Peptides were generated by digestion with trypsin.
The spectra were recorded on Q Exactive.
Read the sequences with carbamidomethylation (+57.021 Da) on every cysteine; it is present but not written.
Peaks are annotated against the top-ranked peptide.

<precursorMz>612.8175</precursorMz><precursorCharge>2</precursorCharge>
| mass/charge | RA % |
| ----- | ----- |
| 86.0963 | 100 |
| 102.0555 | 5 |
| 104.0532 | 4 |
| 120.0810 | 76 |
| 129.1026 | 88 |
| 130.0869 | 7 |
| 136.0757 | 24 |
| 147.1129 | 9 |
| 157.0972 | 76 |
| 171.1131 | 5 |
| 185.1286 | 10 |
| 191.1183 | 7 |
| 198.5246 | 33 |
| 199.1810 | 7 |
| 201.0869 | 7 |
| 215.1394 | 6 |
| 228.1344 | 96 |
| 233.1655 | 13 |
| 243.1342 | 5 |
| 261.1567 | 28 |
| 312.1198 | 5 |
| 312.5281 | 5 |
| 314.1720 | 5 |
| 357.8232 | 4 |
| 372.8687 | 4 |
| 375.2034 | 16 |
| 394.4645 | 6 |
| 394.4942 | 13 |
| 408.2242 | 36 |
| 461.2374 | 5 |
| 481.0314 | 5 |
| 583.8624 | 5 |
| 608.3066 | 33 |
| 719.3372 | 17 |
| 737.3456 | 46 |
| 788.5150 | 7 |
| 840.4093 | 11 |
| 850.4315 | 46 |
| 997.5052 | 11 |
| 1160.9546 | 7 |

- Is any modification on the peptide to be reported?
  Yes, the peptide is modified: carbamylation on the N-terminus.

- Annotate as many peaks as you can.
  imm. L/I 86.0963 | b2+ 228.1344 | a1+ 129.1026 | imm. F 120.0810 | b1+ 157.0972 | y7+ 850.4315 | y6+ 737.3456 | y3+ 408.2242 | y5+ 608.3066 | y2+ 261.1567 | y6-H2O+ 719.3372 | b3+ 375.2034 | y8+ 997.5052 | y1+ 147.1129 | y1-NH3+ 130.0869 | internal EA 201.0869 | internal LE-CO 215.1394 | internal AFLE 461.2374 | internal LEA 314.1720 | imm. E 102.0555 | internal LE 243.1342

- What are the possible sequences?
  (+43.01)-LAFLEAEFNK, probability 90%

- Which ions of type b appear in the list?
  b1, b2 and b3.

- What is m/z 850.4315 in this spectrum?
  At m/z 850.4315 the ion is y7+, which denotes the last 7 residues (LEAEFNK), charge 1+.

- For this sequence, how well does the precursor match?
  By calculation the m/z is 612.8166, which means an error of +1.5 ppm.

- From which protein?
  Cytoplasmic filament protein A (HMPREF9195_01618, A0AA87TEN0, Treponema medium), residues 527 to 536; number of other genes with the same peptide: 1.